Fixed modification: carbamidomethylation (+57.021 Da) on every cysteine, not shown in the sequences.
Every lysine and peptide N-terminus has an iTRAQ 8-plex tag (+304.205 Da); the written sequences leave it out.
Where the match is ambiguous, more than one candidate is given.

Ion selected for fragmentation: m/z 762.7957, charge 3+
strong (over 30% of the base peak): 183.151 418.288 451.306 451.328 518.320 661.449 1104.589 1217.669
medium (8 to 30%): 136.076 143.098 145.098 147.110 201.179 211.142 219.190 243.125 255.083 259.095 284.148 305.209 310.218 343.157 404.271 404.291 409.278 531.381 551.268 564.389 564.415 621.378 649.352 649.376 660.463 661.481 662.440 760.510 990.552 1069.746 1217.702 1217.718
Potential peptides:
  VNMILDNLPLVVPIK, 99%
Mods: only the fixed ones; Elemental formula: C92[13C]14H184N24[15N]2O26S; Precursor mass error: -15.4 ppm; Share of listed intensity explained: 49%; Bonds covered: 10 of 14; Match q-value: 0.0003; Measured neutral mass: 2285.365 Da; Residues whose order the peaks leave open: I4-D6, P9-V11
Annotated peaks: 305.209 is cleaved tag, 343.157 is internal LDN, 404.271 is b1, 409.278 is internal PLVV, 451.306 is y1, 518.320 is b2, 564.389 is y2, 621.378 is a3, 649.376 is b3, 661.449 is y3, 760.510 is y4, 990.552 is b6, 1069.746 is y7, 1104.589 is b7, 1217.702 is b8

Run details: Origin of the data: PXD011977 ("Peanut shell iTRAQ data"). The analysed material came from Arachis hypogaea. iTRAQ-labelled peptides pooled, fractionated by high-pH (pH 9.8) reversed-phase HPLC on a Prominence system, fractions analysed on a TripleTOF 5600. Sample conditions: run type: fraction series; material: shell; extract: high-pH reversed-phase peptide fraction; itraq channels: mixed treatment conditions. The protease here was trypsin. The instrument was TripleTOF 5600.